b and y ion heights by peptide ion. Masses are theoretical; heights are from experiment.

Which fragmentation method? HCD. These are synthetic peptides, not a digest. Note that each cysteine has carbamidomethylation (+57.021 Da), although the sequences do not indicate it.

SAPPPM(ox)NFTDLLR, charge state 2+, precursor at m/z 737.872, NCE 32
658.837 <10000> = y11++
610.311 <8247> = y10++
561.784 <2629> = y9++
1122.561 <1648> = y9
1219.614 <1181> = y10
401.287 <998> = y3
878.473 <550> = y7
175.119 <419> = y1
617.362 <249> = y5
764.430 <220> = y6
1025.508 <190> = y8
256.129 <166> = b3
159.076 <149> = b2
1316.667 <143> = y11
516.314 <117> = y4
353.182 <109> = b4
513.258 <86> = y8++
288.203 <64> = y2
694.356 <36> = y12++

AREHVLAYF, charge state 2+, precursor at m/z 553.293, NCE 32
389.222 <10000> = b7++
777.437 <9565> = b7
353.703 <7788> = b6++
494.247 <5518> = b4
593.315 <5337> = b5
297.161 <4141> = b5++
329.150 <3979> = y2
706.399 <3630> = b6
166.086 <2092> = y1
940.500 <1659> = b8
247.627 <1020> = b4++
470.754 <629> = b8++
357.188 <336> = b3
228.146 <219> = b2

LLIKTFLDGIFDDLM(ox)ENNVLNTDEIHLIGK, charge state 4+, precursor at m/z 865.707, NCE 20
1001.603 <10000> = b9
928.465 <9590> = y16++
227.175 <8452> = b2
1100.034 <7847> = y19++
1114.687 <7593> = b10
782.714 <6782> = y20+++
1173.568 <6226> = y20++
854.947 <6206> = y15++
829.555 <4417> = b7
746.408 <4324> = b13++
557.847 <4241> = b10++
790.426 <4082> = y14++
204.134 <3823> = y2
820.409 <3530> = y21+++
1042.520 <3503> = y18++
839.416 <2390> = y22+++
501.305 <2373> = b9++
985.007 <2373> = y17++
626.848 <2307> = y11++
317.218 <2031> = y3
1078.552 <1954> = y28+++
1139.605 <1906> = y10
876.468 <1738> = b15++
340.259 <1713> = b3
147.113 <1594> = y1
570.300 <1422> = y15+++
570.306 <1422> = y10++
430.302 <1309> = y4
733.404 <1249> = y13++
924.515 <1191> = y8

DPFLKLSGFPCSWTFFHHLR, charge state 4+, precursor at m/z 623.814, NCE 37
957.505 <10000> = y7
360.155 <8887> = b3
562.321 <8750> = y4
425.262 <8667> = y3
744.354 <7812> = y11++
695.827 <7705> = y10++
175.119 <7524> = y1
709.389 <7114> = y5
856.458 <7104> = y6
496.572 <5347> = y11+++
615.812 <4653> = y9++
858.472 <4187> = b8
1230.617 <3845> = y9
1143.585 <3823> = y8
479.256 <3547> = y7++
288.203 <3464> = y2
213.087 <3333> = b2
473.239 <2769> = b4
281.664 <2727> = y4++
572.296 <2041> = y8++
892.429 <1873> = b15++
1005.540 <1705> = b9
1390.647 <1456> = y10
1487.700 <1262> = y11

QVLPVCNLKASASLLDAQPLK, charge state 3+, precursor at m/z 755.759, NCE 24
963.030 <10000> = y18++
1019.572 <7002> = y19++
228.134 <2380> = b2
341.218 <1823> = b3
784.456 <1808> = y7
671.372 <1804> = y6
864.969 <1063> = y16++
357.250 <944> = y3
984.572 <894> = y9
556.345 <694> = y5
1213.679 <682> = y12
147.113 <649> = y1
897.540 <502> = y8
1003.541 <471> = b19++
1142.642 <469> = y11
914.503 <428> = y17++
1055.609 <385> = y10
784.954 <281> = y15++
1341.774 <258> = y13
890.985 <198> = b17++
697.370 <184> = b6

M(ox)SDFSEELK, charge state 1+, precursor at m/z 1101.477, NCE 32
752.383 <10000> = y6
842.287 <6387> = b7
605.314 <5332> = y5
497.170 <3206> = b4
955.371 <3042> = b8
389.239 <2827> = y3
867.409 <2749> = y7
518.282 <2250> = y4
713.245 <2097> = b6
954.441 <1949> = y8
350.102 <1859> = b3
584.202 <1342> = b5

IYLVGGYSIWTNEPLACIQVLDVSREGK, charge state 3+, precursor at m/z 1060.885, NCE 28
277.155 <10000> = b2
390.239 <3669> = b3
675.378 <1863> = y6
790.405 <1697> = y7
1684.905 <1664> = y15
1403.731 <1586> = y12
842.956 <1522> = y15++
903.489 <1490> = y8
1130.616 <1310> = y10
1346.674 <1205> = y24++
1108.062 <1187> = y19++
576.310 <1127> = y5
1002.558 <1062> = y9
1015.023 <1006> = y18++
147.113 <844> = y1
1164.604 <637> = y20++
1474.768 <500> = y13
1452.750 <448> = y26++
964.499 <423> = y17++
794.430 <393> = y14++
204.134 <365> = y2

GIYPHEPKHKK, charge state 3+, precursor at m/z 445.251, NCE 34
452.262 <10000> = y7++
500.788 <9697> = y8++
637.414 <8555> = y5
412.267 <3667> = y3
582.320 <3301> = y9++
903.516 <3232> = y7
766.457 <2966> = y6
171.113 <2810> = b2
275.208 <2229> = y2
147.113 <1937> = y1

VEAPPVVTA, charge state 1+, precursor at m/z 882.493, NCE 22
583.345 <10000> = y6
692.398 <8164> = b7
654.382 <2639> = y7
593.329 <2268> = b6
793.445 <1904> = b8
397.208 <259> = b4
486.292 <235> = y5
300.155 <75> = b3
783.425 <40> = y8

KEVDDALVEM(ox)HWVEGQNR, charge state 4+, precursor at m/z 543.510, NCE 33
658.304 <10000> = b6
888.432 <7866> = y7
702.353 <7202> = y6
603.284 <7061> = y5
587.267 <6128> = b5
700.822 <5830> = y11++
771.388 <5811> = b7
474.242 <4778> = y4
513.249 <4448> = y8++
651.288 <3186> = y10++
175.119 <3115> = y1
586.767 <1957> = y9++
472.240 <1641> = b4
1025.491 <1592> = y8
258.145 <1049> = b2
757.364 <984> = y12++
357.213 <881> = b3
849.396 <419> = b14++
289.162 <401> = y2
870.457 <399> = b8
467.551 <376> = y11+++

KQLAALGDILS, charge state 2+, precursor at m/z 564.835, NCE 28
910.536 <10000> = b9
797.452 <6226> = b8
219.134 <2573> = y2
399.229 <1638> = b8++
512.313 <1144> = b10++
512.319 <1144> = b5
455.771 <978> = b9++
625.403 <925> = b6
1023.620 <474> = b10
441.282 <404> = b4
106.050 <355> = y1
370.245 <354> = b3
617.350 <188> = y6
682.425 <188> = b7
313.205 <126> = b6++
257.161 <98> = b2
504.266 <98> = y5
688.388 <91> = y7
332.218 <74> = y3
759.425 <60> = y8
341.716 <56> = b7++

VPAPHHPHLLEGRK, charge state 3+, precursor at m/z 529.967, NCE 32
660.868 <10000> = y11++
949.558 <4917> = y8
696.386 <3860> = y12++
744.913 <3582> = y13++
475.283 <2803> = y8++
543.812 <2117> = y9++
612.341 <1914> = y10++
715.446 <1804> = y6
197.128 <1792> = b2
602.362 <1749> = y5
147.113 <1335> = y1
1086.617 <925> = y9
489.278 <761> = y4
852.505 <663> = y7
268.166 <641> = b3
426.756 <444> = y7++
639.336 <413> = b6
360.235 <391> = y3

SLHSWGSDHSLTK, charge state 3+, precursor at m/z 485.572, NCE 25
627.797 <10000> = y11++
559.267 <5596> = y10++
338.182 <2249> = b3
147.113 <1852> = y1
844.416 <1582> = y8
654.802 <1576> = b12++
293.171 <1465> = y5++
448.277 <1310> = y4
201.123 <1300> = b2
515.751 <1168> = y9++
547.736 <1115> = b10++
504.220 <1068> = b9++
604.278 <1021> = b11++
422.712 <841> = y8++
870.374 <823> = b8
425.214 <664> = b4
248.160 <610> = y2
394.201 <445> = y7++
1030.495 <439> = y9
350.685 <431> = y6++
787.394 <311> = y7
668.315 <232> = b6
1117.527 <231> = y10
361.245 <152> = y3
755.347 <130> = b7
1007.433 <128> = b9

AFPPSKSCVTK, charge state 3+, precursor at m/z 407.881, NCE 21
502.266 <10000> = y9++
453.739 <1322> = y8++
219.113 <891> = b2
906.471 <208> = y8
147.113 <126> = y1
575.800 <101> = y10++
809.419 <88> = y7
405.213 <73> = y7++
594.292 <68> = y5
248.160 <35> = y2